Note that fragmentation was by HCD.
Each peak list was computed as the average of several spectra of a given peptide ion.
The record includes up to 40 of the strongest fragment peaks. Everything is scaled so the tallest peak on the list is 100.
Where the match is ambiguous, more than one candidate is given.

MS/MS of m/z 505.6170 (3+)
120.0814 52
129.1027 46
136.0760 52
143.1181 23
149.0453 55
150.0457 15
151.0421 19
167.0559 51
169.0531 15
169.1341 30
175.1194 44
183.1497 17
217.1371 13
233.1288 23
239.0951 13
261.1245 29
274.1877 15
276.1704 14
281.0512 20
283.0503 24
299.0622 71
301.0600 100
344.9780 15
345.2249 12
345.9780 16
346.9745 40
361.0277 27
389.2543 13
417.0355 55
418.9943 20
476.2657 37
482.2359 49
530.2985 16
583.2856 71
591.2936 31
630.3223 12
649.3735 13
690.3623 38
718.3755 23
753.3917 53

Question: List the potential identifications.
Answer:
#1 FKIPYIGLTGSYR [99%]

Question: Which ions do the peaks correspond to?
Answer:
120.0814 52 immonium F
129.1027 46 none
136.0760 52 immonium Y
143.1181 23 none
149.0453 55 none
150.0457 15 none
151.0421 19 none
167.0559 51 none
169.0531 15 none
169.1341 30 none
175.1194 44 y1
183.1497 17 none
217.1371 13 none
233.1288 23 none
239.0951 13 none
261.1245 29 none
274.1877 15 none
276.1704 14 b2
281.0512 20 none
283.0503 24 none
299.0622 71 none
301.0600 100 none
344.9780 15 none
345.2249 12 none
345.9780 16 none
346.9745 40 none
361.0277 27 none
389.2543 13 b3
417.0355 55 none
418.9943 20 none
476.2657 37 none
482.2359 49 y4
530.2985 16 none
583.2856 71 y5
591.2936 31 none
630.3223 12 none
649.3735 13 b5
690.3623 38 none
718.3755 23 none
753.3917 53 y7

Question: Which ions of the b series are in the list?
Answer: b2, b3 and b5.

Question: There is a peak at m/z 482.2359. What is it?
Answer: Peak at m/z 482.2359, assigned y4: the last 4 residues (GSYR), charge 1+.

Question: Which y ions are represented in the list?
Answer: y1, y4, y5 and y7.